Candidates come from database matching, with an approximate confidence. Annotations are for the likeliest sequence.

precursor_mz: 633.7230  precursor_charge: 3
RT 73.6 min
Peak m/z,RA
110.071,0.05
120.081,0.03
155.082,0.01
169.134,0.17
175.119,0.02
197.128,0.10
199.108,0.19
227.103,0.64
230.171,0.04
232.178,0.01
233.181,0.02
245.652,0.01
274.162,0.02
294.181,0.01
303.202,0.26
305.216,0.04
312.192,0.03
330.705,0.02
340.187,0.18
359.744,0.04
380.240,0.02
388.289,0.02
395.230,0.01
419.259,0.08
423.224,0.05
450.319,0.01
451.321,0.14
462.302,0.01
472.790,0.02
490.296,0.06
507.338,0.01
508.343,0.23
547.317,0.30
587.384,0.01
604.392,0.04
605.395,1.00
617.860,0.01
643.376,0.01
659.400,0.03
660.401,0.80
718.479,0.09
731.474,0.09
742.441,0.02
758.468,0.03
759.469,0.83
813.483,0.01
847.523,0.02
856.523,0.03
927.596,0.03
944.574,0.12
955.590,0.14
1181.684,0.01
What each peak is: {"y3": 605.395, "b5": 759.469, "b4": 660.401, "internal PE": 227.103, "b3": 547.317, "y3(2+)": 303.202, "y2": 508.343, "internal PE-CO": 199.108, "internal PEL": 340.187, "internal VP-CO": 169.134, "y1": 451.321, "b7": 955.590, "y6": 944.574, "internal VP": 197.128, "a5": 731.474, "y4": 718.479, "b1": 419.259, "b2": 490.296, "internal PVPE": 423.224, "tag ion": 305.216, "y4(2+)": 359.744, "a7": 927.596, "b6": 856.523, "y6(2+)": 472.790, "y5": 847.523, "b5-NH3": 742.441, "y3-H2O": 587.384, "internal PVP": 294.181, "internal PG": 155.082, "b9": 1181.684, "a2": 462.302, "b4-NH3": 643.376}
Peptide matches: {"(tmtpro)-NAGLVPVPELPGK(tmtpro)": "99%"}
Mods: a TMTpro tag on the N-terminus and a TMTpro tag on K13; Chemical formula: C75[13C]14H149N17[15N]4O23; Theoretical neutral mass: 1898.1486 Da; Precursor error: -0.8 ppm; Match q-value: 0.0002; Observed mass: 1898.147 Da; Residues whose order the peaks leave open: none

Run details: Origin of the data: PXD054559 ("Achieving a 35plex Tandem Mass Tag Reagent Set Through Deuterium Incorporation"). This one is from Homo sapiens. Cell lysis in 8 M urea/EPPS, reduction (TCEP), alkylation (iodoacetamide), chloroform-methanol precipitation, Lys-C/trypsin digestion, TMTpro/TMTproD labelling with bridge channel, pooling, Sep-Pak desalting; Orbitrap Exploris 480 / Eclipse LC-MS/MS. Sample conditions: material: cells. Digest: trypsin. For these spectra the fragmentation method was HCD.